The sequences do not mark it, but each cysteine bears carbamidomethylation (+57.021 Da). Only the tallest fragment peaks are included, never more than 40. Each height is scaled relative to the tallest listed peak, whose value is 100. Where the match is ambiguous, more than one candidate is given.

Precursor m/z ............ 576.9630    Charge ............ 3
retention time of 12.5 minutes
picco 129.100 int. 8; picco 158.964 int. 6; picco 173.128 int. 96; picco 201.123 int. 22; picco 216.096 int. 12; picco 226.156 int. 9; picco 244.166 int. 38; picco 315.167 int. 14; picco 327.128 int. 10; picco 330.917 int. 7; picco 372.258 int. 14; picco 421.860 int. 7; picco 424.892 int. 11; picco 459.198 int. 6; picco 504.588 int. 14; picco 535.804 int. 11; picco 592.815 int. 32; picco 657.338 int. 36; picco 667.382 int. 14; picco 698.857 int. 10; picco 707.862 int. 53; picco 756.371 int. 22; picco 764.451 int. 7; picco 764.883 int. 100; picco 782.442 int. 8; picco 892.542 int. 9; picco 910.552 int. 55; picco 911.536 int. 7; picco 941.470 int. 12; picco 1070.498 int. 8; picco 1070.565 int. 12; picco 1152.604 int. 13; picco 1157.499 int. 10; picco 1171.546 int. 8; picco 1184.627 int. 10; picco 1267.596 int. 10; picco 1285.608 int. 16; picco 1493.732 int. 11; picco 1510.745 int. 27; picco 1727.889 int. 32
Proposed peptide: SLNTENCPGLRDKPK
Reliability: secure
Modifications: only the fixed ones
Elemental formula: C71H121N23O25S
Error: +2.7 ppm
Matched intensity: 69%
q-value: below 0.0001
Explained peaks: 244.166 (y2), 372.258 (y3), 910.552 (y8), 1070.565 (y9), 1184.627 (y10), 592.815 (y10++), 657.338 (y11++), 707.862 (y12++), 764.883 (y13++), 201.123 (b2), 315.167 (b3), 226.156 (y2-H2O), 892.542 (y8-H2O), 698.857 (y12-H2O++), 1510.745 (y13-H2O), 756.371 (y13-NH3++), 173.128 (a2)

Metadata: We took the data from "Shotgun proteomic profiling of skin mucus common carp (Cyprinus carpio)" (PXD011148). The sample under study is from Cyprinus carpio. enzyme=trypsin. Spectrometer: TripleTOF 5600.